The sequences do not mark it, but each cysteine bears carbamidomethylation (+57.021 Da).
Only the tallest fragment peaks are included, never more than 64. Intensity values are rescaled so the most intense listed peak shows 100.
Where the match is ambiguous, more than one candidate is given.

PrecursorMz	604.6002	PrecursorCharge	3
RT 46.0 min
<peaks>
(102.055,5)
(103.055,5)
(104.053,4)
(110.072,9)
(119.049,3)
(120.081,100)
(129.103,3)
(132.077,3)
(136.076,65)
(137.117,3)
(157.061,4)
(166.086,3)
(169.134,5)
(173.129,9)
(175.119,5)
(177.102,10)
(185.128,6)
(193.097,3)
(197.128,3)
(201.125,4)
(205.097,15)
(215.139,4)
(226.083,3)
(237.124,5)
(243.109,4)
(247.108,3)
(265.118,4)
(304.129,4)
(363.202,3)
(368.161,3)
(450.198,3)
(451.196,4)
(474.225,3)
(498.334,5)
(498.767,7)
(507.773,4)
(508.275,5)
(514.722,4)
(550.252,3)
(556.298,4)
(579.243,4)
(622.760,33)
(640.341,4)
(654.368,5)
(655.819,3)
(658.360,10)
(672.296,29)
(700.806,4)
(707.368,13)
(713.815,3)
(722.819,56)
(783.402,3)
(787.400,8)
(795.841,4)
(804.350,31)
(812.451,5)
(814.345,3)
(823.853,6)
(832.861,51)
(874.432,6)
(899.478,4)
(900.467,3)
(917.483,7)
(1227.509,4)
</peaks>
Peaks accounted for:
| m/z | ion |
|---|---|
| 175.119 | y1 |
| 450.198 | y6^2+ |
| 514.722 | y7^2+ |
| 579.243 | y8^2+ |
| 622.760 | y9^2+ |
| 672.296 | y10^2+ |
| 722.819 | y11^2+ |
| 804.350 | y12^2+ |
| 832.861 | y13^2+ |
| 205.097 | b2 |
| 368.161 | b3 |
| 474.225 | y3-17 |
| 713.815 | y11-18^2+ |
| 795.841 | y12-17^2+ |
| 823.853 | y13-18^2+ |
| 451.196 | b4-18 |
| 177.102 | a2 |
| 173.129 | TV-28 internal |
| 201.125 | TV internal |
| 237.124 | YT-28 internal |
| 247.108 | YT-18 internal |
| 265.118 | YT internal |
| 102.055 | imm(E) |
| 104.053 | imm(M) |
| 120.081 | imm(F) |
| 136.076 | imm(Y) |
Shortlist:
1. FGYTVSEENYMCRR (confidence 99%)
Modifications: only the fixed ones | Formula: C77H114N22O25S2 | Theoretical neutral mass: 1810.7767 Da | Error: +1.1 ppm

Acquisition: Sampled organism(s): Homo sapiens. Recorded for this sample: extract: whole proteome; method: triplex SILAC (light/medium/heavy), basic reversed-phase fractionation, Q Exactive; silac mix: light DMSO, medium lenalidomide 1 uM, heavy lenalidomide 10 uM; fraction: 04. Peptides were generated by digestion with trypsin. Ions fragmented via HCD.